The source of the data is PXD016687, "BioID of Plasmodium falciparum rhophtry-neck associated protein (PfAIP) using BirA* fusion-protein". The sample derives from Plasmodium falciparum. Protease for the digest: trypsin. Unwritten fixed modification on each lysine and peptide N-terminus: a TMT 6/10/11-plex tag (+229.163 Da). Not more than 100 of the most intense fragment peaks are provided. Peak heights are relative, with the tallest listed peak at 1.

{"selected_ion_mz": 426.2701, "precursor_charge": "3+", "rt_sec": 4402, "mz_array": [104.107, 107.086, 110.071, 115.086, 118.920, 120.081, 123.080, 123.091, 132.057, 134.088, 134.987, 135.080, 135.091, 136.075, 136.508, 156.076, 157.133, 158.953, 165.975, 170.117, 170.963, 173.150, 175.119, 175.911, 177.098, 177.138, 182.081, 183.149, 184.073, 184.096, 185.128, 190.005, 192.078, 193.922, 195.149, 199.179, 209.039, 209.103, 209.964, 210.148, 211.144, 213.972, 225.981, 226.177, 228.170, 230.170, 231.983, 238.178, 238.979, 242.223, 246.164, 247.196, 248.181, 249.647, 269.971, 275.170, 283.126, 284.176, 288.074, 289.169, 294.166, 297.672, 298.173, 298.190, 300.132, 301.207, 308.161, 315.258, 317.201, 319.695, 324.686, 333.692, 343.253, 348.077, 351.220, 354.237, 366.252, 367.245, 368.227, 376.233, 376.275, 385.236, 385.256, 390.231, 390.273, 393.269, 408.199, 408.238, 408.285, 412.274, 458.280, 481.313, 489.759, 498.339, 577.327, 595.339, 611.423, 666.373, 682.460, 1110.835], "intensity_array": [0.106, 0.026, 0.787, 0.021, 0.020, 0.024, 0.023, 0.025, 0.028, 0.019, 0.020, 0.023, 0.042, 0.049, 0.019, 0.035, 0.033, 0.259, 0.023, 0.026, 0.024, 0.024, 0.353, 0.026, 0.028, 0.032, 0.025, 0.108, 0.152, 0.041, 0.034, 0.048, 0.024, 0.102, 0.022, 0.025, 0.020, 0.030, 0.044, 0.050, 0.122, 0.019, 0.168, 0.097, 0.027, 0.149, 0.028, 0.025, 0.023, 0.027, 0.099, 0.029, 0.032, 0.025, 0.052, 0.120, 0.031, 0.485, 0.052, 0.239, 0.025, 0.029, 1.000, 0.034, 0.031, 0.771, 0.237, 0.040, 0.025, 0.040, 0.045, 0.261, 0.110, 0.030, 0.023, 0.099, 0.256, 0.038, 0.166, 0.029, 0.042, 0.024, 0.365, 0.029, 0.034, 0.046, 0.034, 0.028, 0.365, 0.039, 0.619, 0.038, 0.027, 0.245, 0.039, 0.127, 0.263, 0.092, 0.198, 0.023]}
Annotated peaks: 175.119 y1, 385.256 y3, 498.339 y4, 611.423 y5, 682.460 y6, 343.253 b1, 458.280 b2, 595.339 b3, 298.173 b3 2+, 666.373 b4, 333.692 b4 2+, 390.231 b5 2+, 367.245 y3-H2O, 368.227 y3-NH3, 481.313 y4-NH3, 577.327 b3-H2O, 289.169 b3-H2O 2+, 324.686 b4-H2O 2+, 315.258 a1, 157.133 int AL-CO, 183.149 int LP-CO, 185.128 int AL, 209.103 int HA, 211.144 int LP, 110.071 imm(H), 230.170 whole tag
Best candidate: IN[Deamidated]HALLPIR 0.99
Modifications: deamidation on N2
Monoisotopic mass: 1275.7866 Da
Explained intensity: 52%
Cleavages seen: 7 of 8
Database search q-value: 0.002
Source protein: Myosin PfM-C (Q9U3U8)
Position in protein: 2010-2018